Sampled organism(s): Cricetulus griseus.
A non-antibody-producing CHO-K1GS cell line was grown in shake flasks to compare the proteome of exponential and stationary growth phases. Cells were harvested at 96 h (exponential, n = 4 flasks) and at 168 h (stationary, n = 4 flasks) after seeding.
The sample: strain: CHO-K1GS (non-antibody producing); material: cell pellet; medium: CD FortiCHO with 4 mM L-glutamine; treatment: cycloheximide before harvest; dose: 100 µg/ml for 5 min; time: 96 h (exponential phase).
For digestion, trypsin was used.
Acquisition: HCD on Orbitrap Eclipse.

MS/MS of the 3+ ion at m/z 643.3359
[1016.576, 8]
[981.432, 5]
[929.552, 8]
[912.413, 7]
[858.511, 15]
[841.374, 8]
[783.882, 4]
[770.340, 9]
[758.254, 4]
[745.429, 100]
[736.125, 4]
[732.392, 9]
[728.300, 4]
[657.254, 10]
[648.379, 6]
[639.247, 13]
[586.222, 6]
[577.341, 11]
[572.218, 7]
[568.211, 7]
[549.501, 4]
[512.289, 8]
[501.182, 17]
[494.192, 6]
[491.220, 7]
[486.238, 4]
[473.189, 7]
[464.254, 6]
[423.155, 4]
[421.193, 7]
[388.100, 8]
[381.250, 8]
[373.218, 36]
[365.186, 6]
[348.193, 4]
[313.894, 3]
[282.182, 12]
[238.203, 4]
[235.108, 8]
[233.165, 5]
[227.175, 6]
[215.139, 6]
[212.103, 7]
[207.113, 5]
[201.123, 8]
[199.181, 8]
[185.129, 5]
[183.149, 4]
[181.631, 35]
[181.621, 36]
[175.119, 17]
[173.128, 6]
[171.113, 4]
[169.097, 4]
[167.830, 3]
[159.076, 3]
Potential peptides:
- YAIC(triox)SALAASALPALVMSK (prob. 85%)
Mods: trioxidation on C4 | Elemental formula: C84H142N20O27S2 | Matched intensity: 57% | Neutral mass: 1926.986 Da | Residues the ladder does not order: Y1-A2, C4-S5, M17-K19
Fragment matches: 159.076 internal SA, 169.097 internal PA, 185.129 internal AI, 207.113 a2, 235.108 b2, 282.182 internal ALP, 348.193 b3, 365.186 y3, 373.218 y7^2+, 381.250 internal PALV, 423.155 internal AIC(triox)S, 464.254 y4, 512.289 internal PALVM, 568.211 b5-H2O, 577.341 y5, 586.222 b5, 639.247 b6-H2O, 648.379 y6, 657.254 b6, 745.429 y7, 770.340 b7, 841.374 b8, 858.511 y8, 912.413 b9, 929.552 y9, 981.432 b10-H2O, 1016.576 y10